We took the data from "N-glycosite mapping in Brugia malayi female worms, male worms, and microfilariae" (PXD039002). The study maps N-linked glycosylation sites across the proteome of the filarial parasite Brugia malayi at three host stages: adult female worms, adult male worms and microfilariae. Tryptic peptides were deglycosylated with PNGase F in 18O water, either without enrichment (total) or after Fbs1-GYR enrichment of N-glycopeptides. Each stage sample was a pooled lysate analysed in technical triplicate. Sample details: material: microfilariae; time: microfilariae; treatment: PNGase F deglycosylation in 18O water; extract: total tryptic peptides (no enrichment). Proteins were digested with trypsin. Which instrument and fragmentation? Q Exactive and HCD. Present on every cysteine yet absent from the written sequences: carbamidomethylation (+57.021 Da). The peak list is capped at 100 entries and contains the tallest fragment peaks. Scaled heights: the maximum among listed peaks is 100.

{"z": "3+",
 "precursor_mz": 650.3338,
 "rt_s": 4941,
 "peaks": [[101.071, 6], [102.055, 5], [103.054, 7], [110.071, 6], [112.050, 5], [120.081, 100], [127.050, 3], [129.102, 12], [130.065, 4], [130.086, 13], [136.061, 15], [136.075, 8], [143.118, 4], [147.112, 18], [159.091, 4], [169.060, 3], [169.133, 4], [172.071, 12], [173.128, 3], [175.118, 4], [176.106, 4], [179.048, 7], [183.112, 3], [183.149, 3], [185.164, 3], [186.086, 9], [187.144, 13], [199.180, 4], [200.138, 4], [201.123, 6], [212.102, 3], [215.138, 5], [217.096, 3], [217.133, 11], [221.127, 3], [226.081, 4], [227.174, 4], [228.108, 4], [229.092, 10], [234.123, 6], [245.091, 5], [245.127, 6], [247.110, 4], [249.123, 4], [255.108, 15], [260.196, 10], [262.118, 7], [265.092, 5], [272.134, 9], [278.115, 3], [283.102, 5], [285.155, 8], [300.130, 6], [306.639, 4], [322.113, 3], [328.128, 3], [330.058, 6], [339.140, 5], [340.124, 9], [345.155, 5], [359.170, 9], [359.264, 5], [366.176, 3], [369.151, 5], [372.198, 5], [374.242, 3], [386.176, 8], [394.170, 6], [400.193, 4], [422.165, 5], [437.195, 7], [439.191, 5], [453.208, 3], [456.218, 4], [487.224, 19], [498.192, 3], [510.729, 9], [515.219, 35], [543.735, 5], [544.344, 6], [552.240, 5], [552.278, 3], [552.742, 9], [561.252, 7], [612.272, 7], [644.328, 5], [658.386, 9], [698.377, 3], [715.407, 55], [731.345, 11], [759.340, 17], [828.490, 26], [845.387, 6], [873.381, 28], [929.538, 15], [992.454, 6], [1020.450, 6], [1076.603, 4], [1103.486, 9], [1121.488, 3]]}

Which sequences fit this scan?
DRNEPFNFTLGNGQVIK (confidence 99%)

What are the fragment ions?
120.08 [immonium F], 715.41 [y7], 515.22 [b4], 873.38 [b7], 828.49 [y8], 487.22 [a4], 147.11 [y1], 759.34 [b6], 929.54 [y9], 255.11 [b2-NH3], 187.14 [int TL-CO], 130.09 [y1-NH3], 129.10 [y1-H2O], 172.07 [int GN], 217.13 [int PF-CO], 731.35 [a6], 260.20 [y2], 229.09 [int GNG], 186.09 [int GQ], 658.39 [y6], 359.17 [int PFN], 552.74 [b9-NH3^2], 510.73 [b8^2], 272.13 [b2], 1103.49 [b9-H2O], 386.18 [b3], 285.16 [int LGN], 561.25 [b9^2], 437.20 [b7^2], 612.27 [b5], 262.12 [int FN], 992.45 [a8], 101.07 [immonium Q], 845.39 [a7], 1020.45 [b8], 234.12 [int FN-CO], 544.34 [y5], 300.13 [int NGQ], 245.13 [int PF], 359.26 [y3], 644.33 [prec-H2O^3], 215.14 [int TL], 369.15 [b3-NH3], 102.06 [immonium E], 306.64 [b5^2], 400.19 [int RNE], 1076.60 [y10], 249.12 [int FT], 698.38 [y7-NH3], 1121.49 [b9], 221.13 [int FT-CO], 498.19 [b4-NH3]

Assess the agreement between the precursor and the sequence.
Taking 650.3340 as the calculated m/z, the error equals -0.4 ppm.